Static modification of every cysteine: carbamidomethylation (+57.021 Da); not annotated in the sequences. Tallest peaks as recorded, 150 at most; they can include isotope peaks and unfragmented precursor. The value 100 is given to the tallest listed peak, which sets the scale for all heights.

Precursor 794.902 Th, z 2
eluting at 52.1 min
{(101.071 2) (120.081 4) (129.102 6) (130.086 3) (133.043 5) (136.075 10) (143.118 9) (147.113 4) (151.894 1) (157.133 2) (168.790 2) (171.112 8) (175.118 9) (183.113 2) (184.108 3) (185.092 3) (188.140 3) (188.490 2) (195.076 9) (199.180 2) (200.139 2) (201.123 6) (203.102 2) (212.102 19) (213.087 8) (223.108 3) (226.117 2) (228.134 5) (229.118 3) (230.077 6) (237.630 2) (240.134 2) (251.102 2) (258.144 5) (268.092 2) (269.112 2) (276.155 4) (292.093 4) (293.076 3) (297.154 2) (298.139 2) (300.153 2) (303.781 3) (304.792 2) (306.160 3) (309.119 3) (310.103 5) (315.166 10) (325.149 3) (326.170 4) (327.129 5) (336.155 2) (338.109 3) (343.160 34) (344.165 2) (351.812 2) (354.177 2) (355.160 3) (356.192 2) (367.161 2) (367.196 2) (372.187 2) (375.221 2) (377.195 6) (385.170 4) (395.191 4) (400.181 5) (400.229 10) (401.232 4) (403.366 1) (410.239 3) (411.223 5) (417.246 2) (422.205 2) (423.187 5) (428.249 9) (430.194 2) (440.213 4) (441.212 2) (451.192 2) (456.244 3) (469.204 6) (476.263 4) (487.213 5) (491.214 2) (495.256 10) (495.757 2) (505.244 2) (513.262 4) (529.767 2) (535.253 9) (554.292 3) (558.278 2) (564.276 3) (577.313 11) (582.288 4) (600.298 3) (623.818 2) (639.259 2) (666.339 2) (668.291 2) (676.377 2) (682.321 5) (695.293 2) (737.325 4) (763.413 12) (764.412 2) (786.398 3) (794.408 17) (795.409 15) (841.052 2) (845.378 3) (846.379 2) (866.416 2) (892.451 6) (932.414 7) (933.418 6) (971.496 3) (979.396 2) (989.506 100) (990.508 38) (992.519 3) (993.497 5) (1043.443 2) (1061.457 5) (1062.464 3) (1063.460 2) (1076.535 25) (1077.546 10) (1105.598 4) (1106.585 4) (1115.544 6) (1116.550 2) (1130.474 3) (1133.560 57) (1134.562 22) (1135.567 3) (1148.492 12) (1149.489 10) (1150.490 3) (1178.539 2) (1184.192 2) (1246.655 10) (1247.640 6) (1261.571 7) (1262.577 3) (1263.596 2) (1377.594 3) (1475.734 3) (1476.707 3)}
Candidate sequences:
#1 IGGDLGSPESVTVAMR [firm, 99%]
Modifications: none | Formula: C66H113N19O24S | Matched intensity: 54% | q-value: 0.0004 | From protein: Ubiquitin carboxyl-terminal hydrolase (LOC116289644, A0A6P8HA51)
Fragment ions:
mz,ion
989.506,y9
1133.560,y11
990.508,y9 13C
343.160,b4
1076.535,y10
1134.562,y11 13C
763.413,y7
577.313,y5
315.166,a4
1246.655,y12
495.256,y9++
1077.546,y10 13C
428.249,a5
175.118,y1
143.118,a2
171.112,b2
201.123,internal VT
377.195,y3
892.451,y8
230.077,internal GGD
1115.544,y11-H2O
228.134,b3
258.144,internal LGS
582.288,b7-H2O
476.263,y4
513.262,b6
600.298,b7
229.118,internal DL
456.244,b5
325.149,b4-H2O
185.092,internal SP
971.496,y9-H2O
786.398,p-NH3++
306.160,y2
1135.567,y11 13C2
558.278,y11-H2O++
676.377,y6
764.412,y7 13C
240.134,internal LGS-H2O
344.165,b4 13C
623.818,y12++
495.757,y9++ 13C
1116.550,y11-H2O 13C
183.113,internal VT-H2O
529.767,y10-H2O++
200.139,a3

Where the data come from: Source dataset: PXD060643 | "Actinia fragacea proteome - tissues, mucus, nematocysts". The material is from Actinia fragacea. Sample conditions: material: nematocysts; extract: SDT buffer protein extract, trypsin digest. Protease for the digest: trypsin. What were the spectra measured on? Q Exactive HF.